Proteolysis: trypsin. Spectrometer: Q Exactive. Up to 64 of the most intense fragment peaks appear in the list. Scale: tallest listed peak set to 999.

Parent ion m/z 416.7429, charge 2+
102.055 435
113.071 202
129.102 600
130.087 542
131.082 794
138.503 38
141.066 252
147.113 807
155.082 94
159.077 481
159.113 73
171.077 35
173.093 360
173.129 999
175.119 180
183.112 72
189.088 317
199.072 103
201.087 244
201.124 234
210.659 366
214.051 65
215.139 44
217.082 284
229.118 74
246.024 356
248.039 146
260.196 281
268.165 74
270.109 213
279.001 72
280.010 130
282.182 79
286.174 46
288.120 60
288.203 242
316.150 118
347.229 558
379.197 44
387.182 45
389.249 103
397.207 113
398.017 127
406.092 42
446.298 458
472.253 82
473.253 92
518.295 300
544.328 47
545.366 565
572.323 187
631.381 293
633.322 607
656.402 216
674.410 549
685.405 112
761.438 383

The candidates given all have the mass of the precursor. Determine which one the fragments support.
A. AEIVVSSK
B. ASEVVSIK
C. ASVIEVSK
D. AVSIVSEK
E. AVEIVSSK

The peptide is ASEVVSIK (B). In terms of matched b and y ions, the counts are 3 for A, 9 for B, 4 for C, 2 for D and 2 for E.

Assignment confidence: secure, 99%
What each peak is: 147.113 is y1, 260.196 is y2, 347.229 is y3, 446.298 is y4, 545.366 is y5, 674.410 is y6, 761.438 is y7, 159.077 is b2, 288.120 is b3, 129.102 is y1-H2O, 130.087 is y1-NH3, 215.139 is y4-NH3^2, 656.402 is y6-H2O, 141.066 is b2-H2O, 270.109 is b3-H2O, 131.082 is a2, 173.129 is internal-SI-CO, 183.112 is internal-SI-H2O, 189.088 is internal-SE-CO, 199.072 is internal-SE-H2O, 201.124 is internal-SI, 217.082 is internal-SE, 229.118 is internal-EV, 268.165 is internal-VVS-H2O, 286.174 is internal-VVS, 316.150 is internal-SEV, 102.055 is imm E